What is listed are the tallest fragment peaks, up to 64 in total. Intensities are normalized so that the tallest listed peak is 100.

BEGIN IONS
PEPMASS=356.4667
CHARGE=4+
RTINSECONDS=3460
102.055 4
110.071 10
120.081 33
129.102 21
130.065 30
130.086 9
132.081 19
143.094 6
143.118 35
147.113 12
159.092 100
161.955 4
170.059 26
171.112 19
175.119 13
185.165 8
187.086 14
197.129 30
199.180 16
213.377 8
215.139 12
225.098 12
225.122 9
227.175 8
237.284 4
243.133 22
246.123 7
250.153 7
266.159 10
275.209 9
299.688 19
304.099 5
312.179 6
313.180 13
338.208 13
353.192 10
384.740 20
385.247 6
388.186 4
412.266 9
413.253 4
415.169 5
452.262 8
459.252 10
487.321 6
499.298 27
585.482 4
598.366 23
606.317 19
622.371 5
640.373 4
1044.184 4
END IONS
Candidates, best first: {"ELLLWGLVSHKK": 0.99}
PTMs: none; Elemental formula: C68H111N17O16; Theoretical neutral mass: 1421.8395 Da; Mass error: -1.2 ppm; Share of listed intensity explained: 61%; Backbone bonds with an ion: 7 of 11; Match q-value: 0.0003; Protein match: Magnesium chelatase (CJ263_19190, A0A223VA36); Protein positions: 455-466; Order not fixed by the main ion series: E1-L2, L3-W5, G6-L7
Assignments: 102.055 a1, 110.071 H immonium, 129.102 y1-H2O, 130.086 y1-NH3, 143.118 internal GL-CO, 147.113 y1, 159.092 W immonium, 171.112 internal GL, 199.180 internal LL-CO, 215.139 a2, 225.098 internal SH, 225.122 b2-H2O, 227.175 internal LL, 243.133 b2, 250.153 y4^2+, 266.159 internal HK, 275.209 y2, 299.688 y5^2+, 338.208 b3-H2O, 353.192 internal SHK, 384.740 y7^2+, 412.266 y3, 413.253 internal LLW, 452.262 internal VSHK, 499.298 y4, 598.366 y5

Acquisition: Material from Maribacter sp. MAR_2009_72 was analysed. Sample conditions: strain: MAR_2009_72 (DSM 29384); material: cells; medium: HaHa_100V with 0.3 g/L casamino acids; treatment: galactose; dose: 2 g/L; time: harvest at OD600 0.25. Cleaved with trypsin. Which instrument and fragmentation? Q Exactive HF and HCD.